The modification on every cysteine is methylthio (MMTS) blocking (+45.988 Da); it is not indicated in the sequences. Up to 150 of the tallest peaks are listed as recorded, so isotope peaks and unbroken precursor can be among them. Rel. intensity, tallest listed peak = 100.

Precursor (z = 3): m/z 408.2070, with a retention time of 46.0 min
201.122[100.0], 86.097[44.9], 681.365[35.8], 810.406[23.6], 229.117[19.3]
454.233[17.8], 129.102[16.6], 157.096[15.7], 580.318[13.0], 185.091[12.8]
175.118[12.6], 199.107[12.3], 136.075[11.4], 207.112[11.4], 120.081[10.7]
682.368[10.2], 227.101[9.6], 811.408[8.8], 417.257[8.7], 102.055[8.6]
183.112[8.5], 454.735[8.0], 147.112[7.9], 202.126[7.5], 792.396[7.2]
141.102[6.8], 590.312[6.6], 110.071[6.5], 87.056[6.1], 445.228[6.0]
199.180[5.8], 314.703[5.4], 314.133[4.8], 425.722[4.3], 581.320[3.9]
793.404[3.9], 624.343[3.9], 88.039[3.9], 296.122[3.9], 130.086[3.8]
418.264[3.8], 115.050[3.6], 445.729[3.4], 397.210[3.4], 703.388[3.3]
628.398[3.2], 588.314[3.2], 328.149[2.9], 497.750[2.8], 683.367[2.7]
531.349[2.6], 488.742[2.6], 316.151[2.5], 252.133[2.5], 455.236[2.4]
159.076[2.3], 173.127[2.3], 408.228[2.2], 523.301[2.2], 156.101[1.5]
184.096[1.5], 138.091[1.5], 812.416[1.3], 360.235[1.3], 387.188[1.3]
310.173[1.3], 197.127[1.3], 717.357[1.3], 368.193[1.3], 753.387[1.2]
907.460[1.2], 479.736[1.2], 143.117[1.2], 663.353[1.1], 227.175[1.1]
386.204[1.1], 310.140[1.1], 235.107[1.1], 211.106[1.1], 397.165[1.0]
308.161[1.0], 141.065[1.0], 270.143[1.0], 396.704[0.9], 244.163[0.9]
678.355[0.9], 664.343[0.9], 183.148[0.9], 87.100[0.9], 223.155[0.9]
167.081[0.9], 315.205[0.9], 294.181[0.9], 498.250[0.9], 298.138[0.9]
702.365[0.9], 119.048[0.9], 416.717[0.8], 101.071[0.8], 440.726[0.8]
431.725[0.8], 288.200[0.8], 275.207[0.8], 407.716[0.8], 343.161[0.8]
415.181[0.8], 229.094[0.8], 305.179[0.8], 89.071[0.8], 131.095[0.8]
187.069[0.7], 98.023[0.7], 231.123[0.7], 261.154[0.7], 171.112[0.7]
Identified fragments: y1 +R at 175.118; y2 +K(+114.04) at 417.257; y3 +Y at 580.318; y4 +T at 681.365; y5 +E at 810.406; y6 +P at 907.460; y6++ at 454.233; y7++ +S at 497.750; b2 +DL at 229.117; b3 +S at 316.151; y4-H2O at 663.353; y4-NH3 at 664.343; y5-H2O at 792.396; y5-H2O++ at 396.704; y6-H2O++ at 445.228; y7-H2O++ at 488.742; b2-H2O at 211.106; b3-H2O at 298.138; a1 at 88.039; a2 at 201.122; internal SP-CO at 157.096; internal SP-H2O at 167.081; internal SP at 185.091; internal PE-CO at 199.107; internal PE at 227.101; internal SPE-H2O at 296.122; internal PET-H2O at 310.140; internal SPE at 314.133; internal PET at 328.149; internal SPET at 415.181; immonium L/I at 86.097; immonium E at 102.055; immonium Y at 136.075; immonium L/I isotope at 87.100; a2 isotope at 202.126; y2 isotope at 418.264; y6-H2O++ isotope at 445.729; y6++ isotope at 454.735; y6++ 2nd isotope at 455.236; y7++ isotope at 498.250; y3 isotope at 581.320; y4 isotope at 682.368; y4 2nd isotope at 683.367; y5-H2O isotope at 793.404; y5 isotope at 811.408; y5 2nd isotope at 812.416
Sequence: DLSPETYK(+114.04)R
Confidence: 90%
Modified residues: a diglycine remnant of ubiquitin on K8
Elemental formula: C52H83N15O19
Calculated mass: 1221.5990 Da
Precursor mass error: +0.2 ppm
Matched intensity: 72%
Residues whose order the peaks leave open: D1-L2

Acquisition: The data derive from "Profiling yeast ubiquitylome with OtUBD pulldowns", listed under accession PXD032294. The sample was obtained from Saccharomyces cerevisiae. Conditions of this sample: material: whole cell lysate, affinity pulldown eluate; medium: YPD; time: mid-exponential phase. Enzymatic digestion was performed using trypsin. Mass spectrometer used: Q Exactive.